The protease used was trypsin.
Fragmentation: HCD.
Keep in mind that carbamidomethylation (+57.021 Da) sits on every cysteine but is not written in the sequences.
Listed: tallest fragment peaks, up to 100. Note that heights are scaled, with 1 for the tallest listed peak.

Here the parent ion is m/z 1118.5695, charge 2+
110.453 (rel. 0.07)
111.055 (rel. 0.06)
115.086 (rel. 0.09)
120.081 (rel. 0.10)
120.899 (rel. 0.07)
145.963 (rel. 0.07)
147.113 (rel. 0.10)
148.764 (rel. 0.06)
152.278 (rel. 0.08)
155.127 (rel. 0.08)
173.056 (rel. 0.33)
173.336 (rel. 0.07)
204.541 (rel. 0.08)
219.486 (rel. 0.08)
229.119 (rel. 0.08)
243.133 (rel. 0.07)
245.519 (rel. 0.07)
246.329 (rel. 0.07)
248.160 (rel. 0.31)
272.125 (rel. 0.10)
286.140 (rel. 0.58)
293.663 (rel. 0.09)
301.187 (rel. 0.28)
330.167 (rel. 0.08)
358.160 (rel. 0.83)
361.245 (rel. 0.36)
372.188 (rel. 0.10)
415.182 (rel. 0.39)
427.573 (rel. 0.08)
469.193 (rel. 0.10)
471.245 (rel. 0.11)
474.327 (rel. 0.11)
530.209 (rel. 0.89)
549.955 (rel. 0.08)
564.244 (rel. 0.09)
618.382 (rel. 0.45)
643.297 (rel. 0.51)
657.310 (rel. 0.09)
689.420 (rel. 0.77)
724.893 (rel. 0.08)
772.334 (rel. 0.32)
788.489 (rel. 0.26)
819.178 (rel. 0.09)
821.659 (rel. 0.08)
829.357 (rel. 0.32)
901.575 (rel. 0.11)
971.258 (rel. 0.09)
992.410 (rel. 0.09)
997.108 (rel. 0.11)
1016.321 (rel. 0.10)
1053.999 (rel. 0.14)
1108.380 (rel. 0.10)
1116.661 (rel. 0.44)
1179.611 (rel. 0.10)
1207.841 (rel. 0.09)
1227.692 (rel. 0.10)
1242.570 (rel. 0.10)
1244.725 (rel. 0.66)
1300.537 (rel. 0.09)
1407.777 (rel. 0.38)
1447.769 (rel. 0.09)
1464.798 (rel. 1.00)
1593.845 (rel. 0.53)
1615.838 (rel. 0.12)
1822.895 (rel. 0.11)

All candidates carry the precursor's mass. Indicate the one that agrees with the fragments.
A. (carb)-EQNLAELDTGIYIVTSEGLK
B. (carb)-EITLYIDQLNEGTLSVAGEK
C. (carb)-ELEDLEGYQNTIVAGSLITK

C: (carb)-ELEDLEGYQNTIVAGSLITK.

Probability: 0.99
Labelled peaks:
147.113 → y1
173.056 → b1
229.119 → int DL
243.133 → int LE
248.160 → y2
286.140 → b2
358.160 → int LED
361.245 → y3
415.182 → b3
471.245 → int LEDL
474.327 → y4
530.209 → b4
618.382 → y6
643.297 → b5
689.420 → y7
772.334 → b6
788.489 → y8
829.357 → b7
901.575 → y9
1116.661 → y11
1227.692 → y12-NH3
1244.725 → y12
1407.777 → y13
1447.769 → y14-NH3
1464.798 → y14
1593.845 → y15